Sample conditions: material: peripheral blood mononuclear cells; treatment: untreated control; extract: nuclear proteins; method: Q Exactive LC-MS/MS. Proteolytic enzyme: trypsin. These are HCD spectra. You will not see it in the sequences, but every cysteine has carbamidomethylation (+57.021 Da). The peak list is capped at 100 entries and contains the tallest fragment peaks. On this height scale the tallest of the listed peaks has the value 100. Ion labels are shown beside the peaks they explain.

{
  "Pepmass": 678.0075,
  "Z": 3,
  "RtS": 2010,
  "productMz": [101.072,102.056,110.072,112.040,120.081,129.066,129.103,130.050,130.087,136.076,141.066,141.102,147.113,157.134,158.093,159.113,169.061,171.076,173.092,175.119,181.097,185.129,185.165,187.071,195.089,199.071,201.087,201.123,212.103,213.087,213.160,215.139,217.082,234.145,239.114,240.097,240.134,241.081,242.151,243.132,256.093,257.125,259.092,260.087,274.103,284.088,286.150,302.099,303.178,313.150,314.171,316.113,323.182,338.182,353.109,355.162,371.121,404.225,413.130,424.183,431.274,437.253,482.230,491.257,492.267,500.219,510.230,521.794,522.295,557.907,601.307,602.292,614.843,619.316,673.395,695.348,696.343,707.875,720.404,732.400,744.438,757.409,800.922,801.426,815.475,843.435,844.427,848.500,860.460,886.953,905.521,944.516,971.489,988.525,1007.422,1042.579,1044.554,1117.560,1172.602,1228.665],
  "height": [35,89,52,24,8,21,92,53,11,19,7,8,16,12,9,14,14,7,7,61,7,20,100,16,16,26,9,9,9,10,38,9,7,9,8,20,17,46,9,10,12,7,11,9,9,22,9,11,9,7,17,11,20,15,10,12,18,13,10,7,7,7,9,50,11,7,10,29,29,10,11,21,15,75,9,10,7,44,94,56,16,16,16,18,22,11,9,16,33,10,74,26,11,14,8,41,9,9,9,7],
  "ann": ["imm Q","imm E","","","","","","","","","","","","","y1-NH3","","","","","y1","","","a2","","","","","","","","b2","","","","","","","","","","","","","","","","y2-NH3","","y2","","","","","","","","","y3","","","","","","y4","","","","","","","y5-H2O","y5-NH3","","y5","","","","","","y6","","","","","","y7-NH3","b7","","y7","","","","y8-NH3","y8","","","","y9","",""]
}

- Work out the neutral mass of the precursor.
  2031.001 Da. Working: subtract the proton mass 1.00728 from the m/z, then multiply by 3.

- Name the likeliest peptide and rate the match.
  VLEEKMNAEQQLQSTQR [very strong]
Likely interfering peptide: LAEVEAALEKQR, charge 2, m/z 678.88; its peaks: b2 (185.13) | b3 (314.17) | y3 (431.27) | y5 (673.40) | y6 (744.44) | y7 (815.48) | y8 (944.52)